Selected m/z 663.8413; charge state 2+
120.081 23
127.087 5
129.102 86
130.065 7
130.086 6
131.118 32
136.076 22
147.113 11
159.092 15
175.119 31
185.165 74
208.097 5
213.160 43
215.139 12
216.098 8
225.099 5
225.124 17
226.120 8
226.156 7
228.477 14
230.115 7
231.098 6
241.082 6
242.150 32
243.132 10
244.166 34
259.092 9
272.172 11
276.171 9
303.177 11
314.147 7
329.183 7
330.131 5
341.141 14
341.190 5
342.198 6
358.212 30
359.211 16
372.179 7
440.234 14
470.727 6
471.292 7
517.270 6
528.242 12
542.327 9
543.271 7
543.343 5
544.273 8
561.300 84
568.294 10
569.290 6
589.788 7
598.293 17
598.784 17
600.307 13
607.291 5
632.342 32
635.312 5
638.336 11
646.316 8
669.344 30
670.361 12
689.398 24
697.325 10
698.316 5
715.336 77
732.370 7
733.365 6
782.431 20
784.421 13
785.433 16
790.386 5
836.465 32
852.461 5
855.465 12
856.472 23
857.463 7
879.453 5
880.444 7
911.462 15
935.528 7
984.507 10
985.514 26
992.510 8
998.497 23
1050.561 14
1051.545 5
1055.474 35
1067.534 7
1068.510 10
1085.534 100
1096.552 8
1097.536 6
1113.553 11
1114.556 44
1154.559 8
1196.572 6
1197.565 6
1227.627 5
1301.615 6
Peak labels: [(1085.53, "y9"), (242.15, "b2"), (175.12, "y1"), (669.34, "y5"), (998.50, "y8"), (782.43, "y6"), (225.12, "b2-NH3"), (598.78, "y10-NH3^2+"), (598.29, "y10-H2O^2+"), (911.46, "y7"), (440.23, "y3"), (303.18, "y2"), (1068.51, "y9-NH3"), (568.29, "y4"), (543.27, "y9^2+"), (1067.53, "y9-H2O"), (329.18, "b3"), (1197.57, "y10-NH3 isotope"), (1196.57, "y10-NH3"), (607.29, "y10^2+")]
Putative IDs:
#1 IQSSELTQHQR 99%
Modified residues: none | Molecular formula: C54H91N19O20 | Calculated monoisotopic mass: 1325.6688 Da | Intensity explained: 24% | Bonds covered: 10 of 10 | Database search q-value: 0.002 | Taxon: Homo sapiens | Neutral mass: 1325.668 Da | Cleavage: one end was not made by the enzyme | Order taken from the database: none

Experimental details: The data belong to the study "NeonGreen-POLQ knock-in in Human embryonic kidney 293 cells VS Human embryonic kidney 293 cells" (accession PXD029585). Species sampled: Homo sapiens. Experimental condition: strain: HEK-293T; material: nuclear extract; extract: mNeonGreen-Trap immunoprecipitation. Peptides were generated by digestion with trypsin. Acquisition: HCD on Orbitrap Exploris 480.